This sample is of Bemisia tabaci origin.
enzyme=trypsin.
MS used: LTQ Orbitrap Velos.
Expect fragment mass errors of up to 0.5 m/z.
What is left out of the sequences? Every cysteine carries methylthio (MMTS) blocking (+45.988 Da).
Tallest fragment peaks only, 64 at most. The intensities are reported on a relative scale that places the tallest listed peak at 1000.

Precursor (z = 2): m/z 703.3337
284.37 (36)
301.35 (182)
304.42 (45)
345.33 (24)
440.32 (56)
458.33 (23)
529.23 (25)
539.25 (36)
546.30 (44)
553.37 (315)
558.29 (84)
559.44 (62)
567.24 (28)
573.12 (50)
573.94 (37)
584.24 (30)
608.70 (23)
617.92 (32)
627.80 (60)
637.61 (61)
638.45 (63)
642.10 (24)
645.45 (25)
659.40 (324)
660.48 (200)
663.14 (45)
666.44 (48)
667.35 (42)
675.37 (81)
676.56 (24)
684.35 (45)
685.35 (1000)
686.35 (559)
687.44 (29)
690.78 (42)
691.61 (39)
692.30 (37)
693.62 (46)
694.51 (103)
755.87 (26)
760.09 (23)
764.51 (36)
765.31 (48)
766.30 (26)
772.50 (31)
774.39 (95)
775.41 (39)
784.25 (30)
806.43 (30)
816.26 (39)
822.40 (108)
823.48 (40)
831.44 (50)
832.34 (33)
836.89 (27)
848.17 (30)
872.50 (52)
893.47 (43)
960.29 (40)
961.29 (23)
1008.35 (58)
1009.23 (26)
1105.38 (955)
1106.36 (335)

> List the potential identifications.
  NGEPDAFESQIAK [firm, 99%]

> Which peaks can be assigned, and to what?
546.30 -> y5; 675.37 -> y6; 822.40 -> y7; 893.47 -> y8; 1008.35 -> y9; 1105.38 -> y10; 553.37 -> y10++; 301.35 -> b3; 584.24 -> b6; 529.23 -> y5-NH3; 567.24 -> b6-NH3; 694.51 -> p-H2O++; 676.56 -> y6 13C; 823.48 -> y7 13C; 1009.23 -> y9 13C; 1106.36 -> y10 13C

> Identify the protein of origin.
40S ribosomal protein S7 (BEMITA_LOCUS4125, A0A9P0A6A3), residues 51 to 63.